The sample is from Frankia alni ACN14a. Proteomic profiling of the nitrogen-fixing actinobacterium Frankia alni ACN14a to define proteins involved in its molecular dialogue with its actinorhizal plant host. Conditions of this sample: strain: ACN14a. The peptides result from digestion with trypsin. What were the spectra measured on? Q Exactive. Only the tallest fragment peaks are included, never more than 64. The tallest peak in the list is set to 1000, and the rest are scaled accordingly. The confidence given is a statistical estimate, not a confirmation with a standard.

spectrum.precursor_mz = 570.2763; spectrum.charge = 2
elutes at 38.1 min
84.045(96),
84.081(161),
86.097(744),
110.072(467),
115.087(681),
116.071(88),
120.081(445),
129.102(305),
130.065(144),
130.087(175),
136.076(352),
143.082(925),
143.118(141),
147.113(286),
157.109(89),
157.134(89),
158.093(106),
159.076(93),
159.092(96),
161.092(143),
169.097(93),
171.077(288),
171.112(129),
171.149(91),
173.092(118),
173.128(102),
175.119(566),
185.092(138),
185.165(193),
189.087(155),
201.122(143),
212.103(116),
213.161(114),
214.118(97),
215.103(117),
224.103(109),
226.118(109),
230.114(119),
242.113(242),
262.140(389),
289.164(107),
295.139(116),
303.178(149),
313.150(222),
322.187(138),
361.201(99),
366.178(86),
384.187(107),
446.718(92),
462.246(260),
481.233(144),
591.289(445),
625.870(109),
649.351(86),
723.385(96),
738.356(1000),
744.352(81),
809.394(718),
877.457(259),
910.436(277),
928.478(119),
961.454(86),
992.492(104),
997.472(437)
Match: AASTAFETWR (confident, 99%)
Chemical formula: C51H74N14O16
Mass error: -2.3 ppm
Matched intensity: 53%
Bonds covered: 8 of 9
From protein: Aldehyde dehydrogenase (FRAAL6022, Q0RD28)
Precursor neutral mass: 1138.538 Da
Annotated peaks: 84.045 [imm. E-H2O] | 115.087 [a2] | 120.081 [imm. F] | 143.082 [b2] | 157.109 [y1-H2O] | 158.093 [y1-NH3] | 159.076 [int. AS] | 159.092 [imm. W] | 161.092 [int. ST-CO] | 171.077 [int. ST-H2O] | 173.092 [int. TA] | 175.119 [y1] | 189.087 [int. ST] | 212.103 [b3-H2O] | 230.114 [b3] | 313.150 [b4-H2O] | 361.201 [y2] | 384.187 [b5-H2O] | 446.718 [y7-H2O²⁺] | 462.246 [y3] | 591.289 [y4] | 738.356 [y5] | 809.394 [y6] | 910.436 [y7] | 997.472 [y8]